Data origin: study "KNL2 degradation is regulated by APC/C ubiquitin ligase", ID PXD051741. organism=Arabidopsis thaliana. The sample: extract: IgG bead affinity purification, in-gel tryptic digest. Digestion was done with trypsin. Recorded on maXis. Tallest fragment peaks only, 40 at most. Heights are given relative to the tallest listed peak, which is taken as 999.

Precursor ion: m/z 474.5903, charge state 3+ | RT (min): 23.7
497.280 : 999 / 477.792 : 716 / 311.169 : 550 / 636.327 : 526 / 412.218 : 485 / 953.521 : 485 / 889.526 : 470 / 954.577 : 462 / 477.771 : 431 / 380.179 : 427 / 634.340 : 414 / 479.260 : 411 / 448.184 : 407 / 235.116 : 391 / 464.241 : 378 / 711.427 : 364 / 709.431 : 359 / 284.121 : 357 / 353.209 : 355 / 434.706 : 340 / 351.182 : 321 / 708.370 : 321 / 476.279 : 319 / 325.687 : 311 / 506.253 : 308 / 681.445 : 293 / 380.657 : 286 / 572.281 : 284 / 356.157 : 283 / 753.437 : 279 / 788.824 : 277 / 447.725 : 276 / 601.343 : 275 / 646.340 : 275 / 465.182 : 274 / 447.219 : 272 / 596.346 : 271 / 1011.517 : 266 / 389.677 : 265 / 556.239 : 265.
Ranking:
1. GPGEKPM(ox)IVVNHK	90%
Modified residues: oxidation on M7 | Error: -0.4 ppm | Backbone bonds with an ion: 5 of 12 | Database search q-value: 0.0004 | Precursor neutral mass: 1420.749 Da | Order not fixed by the main ion series: G1-P2, G3-K5, P6-M7, V10-K13
Labelled peaks:
- 497.280: y4
- 596.346: y5
- 634.340: y11++
- 709.431: y6
- 889.526: y8-CH4SO
- 953.521: y8